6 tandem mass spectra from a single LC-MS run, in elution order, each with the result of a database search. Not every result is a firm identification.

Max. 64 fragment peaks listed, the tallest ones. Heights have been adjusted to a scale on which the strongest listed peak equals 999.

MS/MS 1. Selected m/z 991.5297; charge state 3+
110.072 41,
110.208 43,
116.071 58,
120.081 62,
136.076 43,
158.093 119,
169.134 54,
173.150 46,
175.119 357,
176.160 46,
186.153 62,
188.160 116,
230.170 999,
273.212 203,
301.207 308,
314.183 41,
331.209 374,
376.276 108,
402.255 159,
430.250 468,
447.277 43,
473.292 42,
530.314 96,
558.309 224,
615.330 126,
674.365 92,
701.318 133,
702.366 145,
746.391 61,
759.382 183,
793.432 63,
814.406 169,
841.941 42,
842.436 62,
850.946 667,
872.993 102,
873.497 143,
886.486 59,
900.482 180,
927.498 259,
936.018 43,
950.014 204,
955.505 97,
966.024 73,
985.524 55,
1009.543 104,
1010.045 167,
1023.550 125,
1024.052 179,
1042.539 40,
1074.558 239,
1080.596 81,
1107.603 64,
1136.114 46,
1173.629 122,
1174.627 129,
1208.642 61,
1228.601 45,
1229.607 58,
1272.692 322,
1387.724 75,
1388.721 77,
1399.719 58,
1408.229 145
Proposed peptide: [+229.1629]-AEQGSGPVSGEK[+229.1629]DVVFLID[-18.0106]GSEGVR [65%]; or [+229.1629]-AEQGSGPVSGEK[+229.1629]DVVFLIDGS[-18.0106]EGVR [20%]; or [+229.1629]-AEQGSGPVSGEK[+229.1629]DVVFLIDGSE[-18.0106]GVR [5%]
Labelled peaks under the best match:
110.072 41 ?,
110.208 43 ?,
116.071 58 ?,
120.081 62 imm. F,
136.076 43 ?,
158.093 119 y1-NH3+,
169.134 54 ?,
173.150 46 ?,
175.119 357 y1+,
176.160 46 ?,
186.153 62 ?,
188.160 116 ?,
230.170 999 intact tag,
273.212 203 a1+,
301.207 308 b1+,
314.183 41 y3-NH3+,
331.209 374 y3+,
376.276 108 ?,
402.255 159 a2+,
430.250 468 b2+,
447.277 43 ?,
473.292 42 int K[+229.1629]D,
530.314 96 a3+,
558.309 224 b3+,
615.330 126 b4+,
674.365 92 a5+,
701.318 133 y7+,
702.366 145 b5+,
746.391 61 ?,
759.382 183 b6+,
793.432 63 b12++,
814.406 169 y8+,
841.941 42 b13-H2O++,
842.436 62 b13-NH3++,
850.946 667 b13++,
872.993 102 y14++,
873.497 143 y14++ 13C,
886.486 59 ?,
900.482 180 b14++,
927.498 259 y9+,
936.018 43 ?,
950.014 204 b15++,
955.505 97 b8+,
966.024 73 y16++,
985.524 55 p-H2O+++,
1009.543 104 y17++,
1010.045 167 y17++ 13C,
1023.550 125 b16++,
1024.052 179 b16++ 13C,
1042.539 40 b9+,
1074.558 239 y10+,
1080.596 81 ?,
1107.603 64 y19++,
1136.114 46 y20++,
1173.629 122 y11+,
1174.627 129 y11+ 13C,
1208.642 61 ?,
1228.601 45 b11+,
1229.607 58 b11+ 13C,
1272.692 322 y12+,
1387.724 75 y13+,
1388.721 77 y13+ 13C,
1399.719 58 ?,
1408.229 145 ?

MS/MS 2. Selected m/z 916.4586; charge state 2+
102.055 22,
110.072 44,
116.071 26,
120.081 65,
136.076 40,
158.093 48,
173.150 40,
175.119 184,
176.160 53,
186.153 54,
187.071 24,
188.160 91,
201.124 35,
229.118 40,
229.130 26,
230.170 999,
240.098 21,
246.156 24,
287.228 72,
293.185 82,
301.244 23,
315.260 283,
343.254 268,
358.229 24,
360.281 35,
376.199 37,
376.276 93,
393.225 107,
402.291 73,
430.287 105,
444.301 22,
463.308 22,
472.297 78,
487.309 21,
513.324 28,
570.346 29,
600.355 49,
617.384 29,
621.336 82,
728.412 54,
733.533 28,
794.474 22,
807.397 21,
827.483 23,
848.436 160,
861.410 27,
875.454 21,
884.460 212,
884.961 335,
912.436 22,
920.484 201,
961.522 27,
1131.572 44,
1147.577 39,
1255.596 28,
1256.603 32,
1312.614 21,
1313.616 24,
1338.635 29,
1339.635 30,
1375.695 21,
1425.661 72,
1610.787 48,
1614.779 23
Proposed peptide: [+229.1629]-ISM[+15.9949]GYDLGEVEFAR [99%]
Molecular formula: C78[13C]4H127N18[15N]O26S
Backbone bonds with an ion: 9 of 13
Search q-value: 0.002
Termini: one end was not made by the enzyme
Labelled peaks:
102.055 22 imm. E,
110.072 44 ?,
116.071 26 ?,
120.081 65 imm. F,
136.076 40 imm. Y,
158.093 48 y1-NH3+,
173.150 40 ?,
175.119 184 y1+,
176.160 53 ?,
186.153 54 ?,
187.071 24 ?,
188.160 91 ?,
201.124 35 ?,
229.118 40 ?,
229.130 26 y2-NH3+,
230.170 999 intact tag,
240.098 21 ?,
246.156 24 y2+,
287.228 72 ?,
293.185 82 ?,
301.244 23 ?,
315.260 283 a1+,
343.254 268 b1+,
358.229 24 ?,
360.281 35 ?,
376.199 37 y3-NH3+,
376.276 93 ?,
393.225 107 y3+,
402.291 73 a2+,
430.287 105 b2+,
444.301 22 ?,
463.308 22 ?,
472.297 78 ?,
487.309 21 ?,
513.324 28 b3-CH4SO+,
570.346 29 b4-CH4SO+,
600.355 49 ?,
617.384 29 ?,
621.336 82 y5+,
728.412 54 ?,
733.533 28 ?,
794.474 22 ?,
807.397 21 y7+,
827.483 23 ?,
848.436 160 b6-CH4SO+,
861.410 27 ?,
875.454 21 ?,
884.460 212 p-CH4SO++,
884.961 335 p-CH4SO++ 13C,
912.436 22 b6+,
920.484 201 y8+,
961.522 27 b7-CH4SO+,
1131.572 44 ?,
1147.577 39 b9-CH4SO+,
1255.596 28 y11+,
1256.603 32 y11+ 13C,
1312.614 21 ?,
1313.616 24 ?,
1338.635 29 y12-CH4SO+,
1339.635 30 y12-CH4SO+ 13C,
1375.695 21 b11-CH4SO+,
1425.661 72 y13-CH4SO+,
1610.787 48 ?,
1614.779 23 ?

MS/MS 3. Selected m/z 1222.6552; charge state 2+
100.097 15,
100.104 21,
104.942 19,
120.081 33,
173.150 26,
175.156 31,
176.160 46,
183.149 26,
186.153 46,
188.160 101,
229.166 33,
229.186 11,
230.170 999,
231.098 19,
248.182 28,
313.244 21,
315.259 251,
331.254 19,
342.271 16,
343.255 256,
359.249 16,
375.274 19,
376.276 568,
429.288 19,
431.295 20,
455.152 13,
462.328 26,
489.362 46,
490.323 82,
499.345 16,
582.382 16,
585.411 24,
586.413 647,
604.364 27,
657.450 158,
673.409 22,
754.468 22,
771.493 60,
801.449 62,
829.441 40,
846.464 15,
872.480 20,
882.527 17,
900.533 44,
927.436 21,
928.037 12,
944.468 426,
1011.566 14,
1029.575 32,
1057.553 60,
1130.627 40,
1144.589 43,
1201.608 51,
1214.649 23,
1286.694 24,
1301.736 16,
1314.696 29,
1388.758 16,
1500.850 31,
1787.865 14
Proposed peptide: [+229.1629]-IFNN[-17.0265]GADLSGITEENAPLK[+229.1629] [65%]; or other [35%]
Labelled peaks:
100.097 15 ?,
100.104 21 ?,
104.942 19 ?,
120.081 33 imm. F,
173.150 26 ?,
175.156 31 ?,
176.160 46 ?,
183.149 26 ?,
186.153 46 ?,
188.160 101 ?,
229.166 33 ?,
229.186 11 ?,
230.170 999 intact tag,
231.098 19 int TE,
248.182 28 ?,
313.244 21 ?,
315.259 251 a1+,
331.254 19 ?,
342.271 16 ?,
343.255 256 b1+,
359.249 16 y1-NH3+,
375.274 19 ?,
376.276 568 y1+,
429.288 19 ?,
431.295 20 ?,
455.152 13 ?,
462.328 26 a2+,
489.362 46 y2+,
490.323 82 b2+,
499.345 16 ?,
582.382 16 ?,
585.411 24 ?,
586.413 647 y3+,
604.364 27 b3+,
657.450 158 y4+,
673.409 22 ?,
754.468 22 y5-NH3+,
771.493 60 y5+,
801.449 62 a6+,
829.441 40 b6+,
846.464 15 ?,
872.480 20 ?,
882.527 17 y6-H2O+,
900.533 44 y6+,
927.436 21 b7-NH3+,
928.037 12 ?,
944.468 426 b7+,
1011.566 14 y7-H2O+,
1029.575 32 y7+,
1057.553 60 b8+,
1130.627 40 y8+,
1144.589 43 b9+,
1201.608 51 b10+,
1214.649 23 ?,
1286.694 24 a11+,
1301.736 16 ?,
1314.696 29 b11+,
1388.758 16 ?,
1500.850 31 y12+,
1787.865 14 b15+

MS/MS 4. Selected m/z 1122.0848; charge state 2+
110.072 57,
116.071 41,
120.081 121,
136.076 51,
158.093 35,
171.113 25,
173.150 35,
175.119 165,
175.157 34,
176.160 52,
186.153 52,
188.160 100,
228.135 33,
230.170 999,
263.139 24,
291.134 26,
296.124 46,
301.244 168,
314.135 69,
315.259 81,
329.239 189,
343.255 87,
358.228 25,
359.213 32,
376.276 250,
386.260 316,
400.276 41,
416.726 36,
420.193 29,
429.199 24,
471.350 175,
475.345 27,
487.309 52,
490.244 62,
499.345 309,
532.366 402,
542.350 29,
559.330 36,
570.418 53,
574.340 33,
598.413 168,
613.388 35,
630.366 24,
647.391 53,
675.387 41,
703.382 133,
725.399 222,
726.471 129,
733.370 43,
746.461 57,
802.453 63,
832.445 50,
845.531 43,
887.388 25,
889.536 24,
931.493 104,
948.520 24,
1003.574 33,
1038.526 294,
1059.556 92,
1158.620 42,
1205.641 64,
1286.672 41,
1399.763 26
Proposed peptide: [+229.1629]-VGLVQYNSDPTDE[+14.0157]FFLR [85%]; or other [15%]
Molecular formula: C100[13C]4H156N23[15N]O31
Backbone bonds with an ion: 10 of 16
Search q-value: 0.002
Labelled peaks:
110.072 57 ?,
116.071 41 ?,
120.081 121 imm. F,
136.076 51 imm. Y,
158.093 35 y1-NH3+,
171.113 25 ?,
173.150 35 ?,
175.119 165 y1+,
175.157 34 ?,
176.160 52 ?,
186.153 52 ?,
188.160 100 ?,
228.135 33 ?,
230.170 999 intact tag,
263.139 24 ?,
291.134 26 ?,
296.124 46 int DPT-H2O,
301.244 168 a1+,
314.135 69 int DPT,
315.259 81 ?,
329.239 189 b1+,
343.255 87 ?,
358.228 25 ?,
359.213 32 ?,
376.276 250 ?,
386.260 316 b2+,
400.276 41 ?,
416.726 36 ?,
420.193 29 ?,
429.199 24 ?,
471.350 175 a3+,
475.345 27 ?,
487.309 52 ?,
490.244 62 ?,
499.345 309 b3+,
532.366 402 ?,
542.350 29 ?,
559.330 36 ?,
570.418 53 a4+,
574.340 33 ?,
598.413 168 b4+,
613.388 35 ?,
630.366 24 ?,
647.391 53 ?,
675.387 41 ?,
703.382 133 ?,
725.399 222 y5+,
726.471 129 b5+,
733.370 43 ?,
746.461 57 ?,
802.453 63 ?,
832.445 50 ?,
845.531 43 ?,
887.388 25 ?,
889.536 24 b6+,
931.493 104 ?,
948.520 24 ?,
1003.574 33 b7+,
1038.526 294 y8+,
1059.556 92 ?,
1158.620 42 ?,
1205.641 64 b9+,
1286.672 41 ?,
1399.763 26 ?

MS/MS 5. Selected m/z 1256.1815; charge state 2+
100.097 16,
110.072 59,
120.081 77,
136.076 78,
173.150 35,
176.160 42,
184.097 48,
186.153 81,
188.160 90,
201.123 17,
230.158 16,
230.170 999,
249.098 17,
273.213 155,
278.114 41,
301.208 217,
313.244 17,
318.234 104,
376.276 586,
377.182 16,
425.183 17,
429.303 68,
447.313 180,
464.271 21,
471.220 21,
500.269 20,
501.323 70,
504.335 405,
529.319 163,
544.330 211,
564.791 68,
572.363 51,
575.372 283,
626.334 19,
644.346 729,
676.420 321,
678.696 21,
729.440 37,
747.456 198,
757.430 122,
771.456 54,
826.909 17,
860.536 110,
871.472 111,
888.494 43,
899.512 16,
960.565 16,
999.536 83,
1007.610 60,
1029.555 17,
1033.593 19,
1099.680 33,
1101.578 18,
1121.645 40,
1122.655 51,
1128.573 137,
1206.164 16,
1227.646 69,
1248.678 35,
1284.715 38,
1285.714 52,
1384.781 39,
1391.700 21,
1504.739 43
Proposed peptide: [+229.1629]-AK[+100.0160]DINQEVYNFLATAGAK[+229.1629] [90%]
Molecular formula: C107[13C]8H181N25[15N]2O35
Backbone bonds with an ion: 17 of 17
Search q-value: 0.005
Labelled peaks:
100.097 16 ?,
110.072 59 ?,
120.081 77 imm. F,
136.076 78 imm. Y,
173.150 35 ?,
176.160 42 ?,
184.097 48 ?,
186.153 81 ?,
188.160 90 ?,
201.123 17 ?,
230.158 16 ?,
230.170 999 intact tag,
249.098 17 ?,
273.213 155 a1+,
278.114 41 int YN,
301.208 217 b1+,
313.244 17 ?,
318.234 104 ?,
376.276 586 y1+,
377.182 16 int VYN,
425.183 17 int YNF,
429.303 68 y2-H2O+,
447.313 180 y2+,
464.271 21 ?,
471.220 21 int DINQ,
500.269 20 ?,
501.323 70 a2+,
504.335 405 y3+,
529.319 163 b2+,
544.330 211 ?,
564.791 68 ?,
572.363 51 ?,
575.372 283 y4+,
626.334 19 b3-H2O+,
644.346 729 b3+,
676.420 321 y5+,
678.696 21 ?,
729.440 37 y6-H2O+,
747.456 198 y6+,
757.430 122 b4+,
771.456 54 ?,
826.909 17 ?,
860.536 110 y7+,
871.472 111 b5+,
888.494 43 ?,
899.512 16 ?,
960.565 16 ?,
999.536 83 b6+,
1007.610 60 y8+,
1029.555 17 ?,
1033.593 19 ?,
1099.680 33 ?,
1101.578 18 ?,
1121.645 40 y9+,
1122.655 51 y9+ 13C,
1128.573 137 b7+,
1206.164 16 ?,
1227.646 69 b8+,
1248.678 35 ?,
1284.715 38 y10+,
1285.714 52 y10+ 13C,
1384.781 39 ?,
1391.700 21 ?,
1504.739 43 b10+

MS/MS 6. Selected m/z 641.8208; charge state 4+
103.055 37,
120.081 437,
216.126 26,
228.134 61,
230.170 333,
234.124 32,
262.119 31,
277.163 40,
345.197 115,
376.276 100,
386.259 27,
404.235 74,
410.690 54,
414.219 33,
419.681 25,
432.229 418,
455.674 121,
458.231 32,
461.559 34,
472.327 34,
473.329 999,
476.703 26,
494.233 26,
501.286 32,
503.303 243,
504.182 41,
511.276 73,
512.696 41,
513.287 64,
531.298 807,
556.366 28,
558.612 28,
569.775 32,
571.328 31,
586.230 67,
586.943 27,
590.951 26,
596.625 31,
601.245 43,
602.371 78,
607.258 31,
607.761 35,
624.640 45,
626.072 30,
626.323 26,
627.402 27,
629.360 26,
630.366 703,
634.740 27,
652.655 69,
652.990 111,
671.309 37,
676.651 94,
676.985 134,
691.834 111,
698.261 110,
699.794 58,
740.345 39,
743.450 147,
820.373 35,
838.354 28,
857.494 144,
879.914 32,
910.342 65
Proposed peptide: [+229.1629]-DSVVLNFNPFM[+15.9949]AFNPDPK[+229.1629], carrying a potassium ion in place of a proton (+37.956 Da) at an undetermined site [75%]; or [+229.1629]-DSVVLNFNP[+15.9949]FMAFNPDPK[+229.1629] and a potassium ion in place of a proton (+37.956 Da), position not fixed by the fragments [10%]; or other [15%]
Labelled peaks under the best match:
103.055 37 ?,
120.081 437 imm. F,
216.126 26 ?,
228.134 61 int LN,
230.170 333 intact tag,
234.124 32 int NF-CO,
262.119 31 int NF,
277.163 40 ?,
345.197 115 b1+,
376.276 100 y1+,
386.259 27 ?,
404.235 74 a2+,
410.690 54 y5-NH3++,
414.219 33 b2-H2O+,
419.681 25 ?,
432.229 418 b2+,
455.674 121 ?,
458.231 32 ?,
461.559 34 ?,
472.327 34 ?,
473.329 999 y2+,
476.703 26 ?,
494.233 26 ?,
501.286 32 ?,
503.303 243 a3+,
504.182 41 ?,
511.276 73 ?,
512.696 41 ?,
513.287 64 b3-H2O+,
531.298 807 b3+,
556.366 28 ?,
558.612 28 ?,
569.775 32 ?,
571.328 31 ?,
586.230 67 ?,
586.943 27 ?,
590.951 26 ?,
596.625 31 ?,
601.245 43 ?,
602.371 78 a4+,
607.258 31 ?,
607.761 35 ?,
624.640 45 ?,
626.072 30 ?,
626.323 26 ?,
627.402 27 ?,
629.360 26 ?,
630.366 703 b4+,
634.740 27 ?,
652.655 69 ?,
652.990 111 ?,
671.309 37 ?,
676.651 94 ?,
676.985 134 ?,
691.834 111 ?,
698.261 110 ?,
699.794 58 ?,
740.345 39 ?,
743.450 147 b5+,
820.373 35 ?,
838.354 28 ?,
857.494 144 b6+,
879.914 32 ?,
910.342 65 ?

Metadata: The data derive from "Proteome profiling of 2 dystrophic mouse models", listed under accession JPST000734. Origin (species): Mus musculus. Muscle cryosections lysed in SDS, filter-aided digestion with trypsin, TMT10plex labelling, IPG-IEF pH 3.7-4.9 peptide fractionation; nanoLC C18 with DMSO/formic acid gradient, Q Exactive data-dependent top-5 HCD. Conditions of this sample: strain: C57BL/6 background; material: tibialis anterior muscle; health: mixed: healthy and Duchenne muscular dystrophy models; time: 16 weeks of age; multiplexed genotypes: wild type, mdx, mdx52 (3 mice each); fraction: IEF fraction 25. Digestion: trypsin. Which instrument and fragmentation? Q Exactive and HCD.